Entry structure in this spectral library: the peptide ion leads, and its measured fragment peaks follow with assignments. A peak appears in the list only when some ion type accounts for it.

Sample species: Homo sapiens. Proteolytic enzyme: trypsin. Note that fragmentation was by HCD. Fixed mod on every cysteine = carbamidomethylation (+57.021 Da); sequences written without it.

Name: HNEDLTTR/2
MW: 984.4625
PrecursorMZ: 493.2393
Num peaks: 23
110.071 100 imm. H
112.087 1 imm. R-NH3
158.093 1 y1-NH3
175.119 8 y1
224.114 2 a2
235.081 4 b2-NH3
244.093 2 internal-NE
252.109 12 b2
259.140 2 y2-NH3
276.166 1 y2
363.140 2 b3-H2O
377.215 2 y3
381.153 2 b3
484.234 3 precursor-H2O^2+
484.728 9 precursor-NH3^2+
490.299 12 y4
496.177 3 b4
605.326 7 y5
716.358 2 y6-H2O
734.368 16 y6
830.407 1 y7-H2O
831.384 6 y7-NH3
848.411 44 y7
Reliability: 99%